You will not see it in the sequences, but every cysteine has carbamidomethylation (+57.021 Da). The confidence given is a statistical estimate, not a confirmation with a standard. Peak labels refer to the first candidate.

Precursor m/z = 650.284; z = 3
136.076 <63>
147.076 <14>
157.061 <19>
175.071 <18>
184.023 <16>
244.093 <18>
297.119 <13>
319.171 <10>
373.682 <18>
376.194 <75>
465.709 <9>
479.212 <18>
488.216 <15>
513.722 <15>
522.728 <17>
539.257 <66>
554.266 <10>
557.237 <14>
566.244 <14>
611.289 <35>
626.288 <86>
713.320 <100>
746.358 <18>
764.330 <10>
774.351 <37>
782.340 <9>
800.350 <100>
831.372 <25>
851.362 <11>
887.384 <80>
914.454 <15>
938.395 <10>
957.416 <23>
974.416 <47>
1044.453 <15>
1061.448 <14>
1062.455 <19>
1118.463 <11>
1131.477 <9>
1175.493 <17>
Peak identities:
- y7, 713.320
- y8, 800.350
- y6, 626.288
- y9, 887.384
- y4, 376.194
- y5, 539.257
- imm. Y, 136.076
- y10, 974.416
- b7, 774.351
- b6, 611.289
- b8, 831.372
- b10-H2O, 957.416
- b11, 1062.455
- int(SS-H2O), 157.061
- int(SS), 175.071
- b10-H2O^2+, 479.212
- int(N[Deamidated]Q), 244.093
- a7, 746.358
- b11-H2O^2+, 522.728
- y13, 1175.493
- b11-H2O, 1044.453
- b10^2+, 488.216
- int(SS-CO), 147.076
- b12-H2O^2+, 566.244
- y11, 1061.448
- y12, 1118.463
- y3, 319.171
- b5, 554.266
- y8-H2O, 782.340
- b12-H2O, 1131.477
Matches:
1. PRN[Deamidated]QGGYGGSSSSSSYGSGR | weak, 60%
2. PRNQ[Deamidated]GGYGGSSSSSSYGSGR | very weak, 35%
The fragments leave the site open.
Precursor neutral mass: 1947.830 Da

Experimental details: Biological source: Homo sapiens. Conditions of this sample: material: high-grade serous ovarian tumour tissue; clinical group: high-grade serous ovarian cancer. Digestion was done with trypsin. Fragmented using HCD.